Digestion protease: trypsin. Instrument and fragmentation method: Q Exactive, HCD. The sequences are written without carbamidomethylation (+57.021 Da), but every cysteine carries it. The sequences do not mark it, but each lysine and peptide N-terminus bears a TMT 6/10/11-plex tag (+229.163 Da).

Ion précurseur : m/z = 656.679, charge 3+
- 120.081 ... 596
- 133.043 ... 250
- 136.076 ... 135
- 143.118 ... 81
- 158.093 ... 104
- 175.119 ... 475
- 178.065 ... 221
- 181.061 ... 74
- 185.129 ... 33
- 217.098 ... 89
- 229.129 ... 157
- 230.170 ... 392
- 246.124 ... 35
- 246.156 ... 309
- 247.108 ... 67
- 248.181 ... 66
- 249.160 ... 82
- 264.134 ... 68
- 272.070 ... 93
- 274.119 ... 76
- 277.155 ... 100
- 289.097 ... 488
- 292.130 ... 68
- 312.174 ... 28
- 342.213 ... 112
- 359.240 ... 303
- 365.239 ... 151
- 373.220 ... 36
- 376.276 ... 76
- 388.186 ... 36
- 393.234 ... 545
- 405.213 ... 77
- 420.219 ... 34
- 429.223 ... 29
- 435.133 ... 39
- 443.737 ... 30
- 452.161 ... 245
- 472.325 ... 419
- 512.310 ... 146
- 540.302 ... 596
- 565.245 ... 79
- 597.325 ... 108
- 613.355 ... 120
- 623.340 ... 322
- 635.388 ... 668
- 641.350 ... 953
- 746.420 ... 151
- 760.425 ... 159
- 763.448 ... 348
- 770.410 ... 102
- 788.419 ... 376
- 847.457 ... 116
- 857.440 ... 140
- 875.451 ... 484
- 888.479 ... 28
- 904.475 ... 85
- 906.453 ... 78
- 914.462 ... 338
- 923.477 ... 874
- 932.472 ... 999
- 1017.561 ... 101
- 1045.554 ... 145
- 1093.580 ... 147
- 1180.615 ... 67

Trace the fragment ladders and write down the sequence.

Precursor (3+) at m/z 656.679: neutral mass 1967.015 Da.

The y ions, taken from the C-terminus, build up from water plus a proton (19.018):
y1 175.119: +156.101 = R
y2 246.156: +71.037 = A
y3 359.240: +113.084 = L/I
y4 472.325: +113.085 = L/I
y5 635.388: +163.063 = Y
y6 763.448: +128.060 = Q
y7 923.477: +160.029 = C(+57.02)
y9 1093.580: +170.103 = perhaps A + V, or G + L/I (order unknown)
y10 1180.615: +87.035 = S
Between the last y ion and the whole peptide (MH+): 787.41 = an unresolved gap

b series from the N-terminal end, starting value H+ (1.007):
b1 393.234: +392.227 = Y with the terminal +229.16
b2 540.302: +147.068 = F
b3 641.350: +101.048 = T
b4 788.419: +147.069 = F
b5 875.451: +87.032 = S
b6 932.472: +57.021 = G
b7 1045.554: +113.082 = L/I

So the match is YFTFSGICQYLLAR, and its mass works out to 1967.018 Da. Caveat: nothing in these steps tells L from I.

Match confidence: 99%
Peak labels: {"932.472": "b6", "641.350": "b3", "923.477": "y7", "635.388": "y5", "120.081": "F immonium", "540.302": "b2", "393.234": "b1", "289.097": "internal-CQ", "875.451": "b5", "175.119": "y1", "472.325": "y4", "230.170": "tag ion", "788.419": "b4", "763.448": "y6", "914.462": "b6-H2O", "623.340": "b3-H2O", "246.156": "y2", "359.240": "y3", "133.043": "C(cam) immonium", "452.161": "internal-CQY", "760.425": "a4", "229.129": "y2-NH3", "365.239": "a1", "746.420": "y6-NH3", "1093.580": "y9", "512.310": "a2", "1045.554": "b7", "857.440": "b5-H2O", "136.076": "Y immonium", "613.355": "a3", "847.457": "a5", "342.213": "y3-NH3", "158.093": "y1-NH3", "770.410": "b4-H2O", "1017.561": "a7", "277.155": "internal-YL", "904.475": "a6", "249.160": "internal-YL-CO", "565.245": "internal-ICQY", "906.453": "y7-NH3", "405.213": "internal-QYL", "292.130": "internal-QY", "264.134": "internal-QY-CO", "1180.615": "y10", "185.129": "internal-LA"}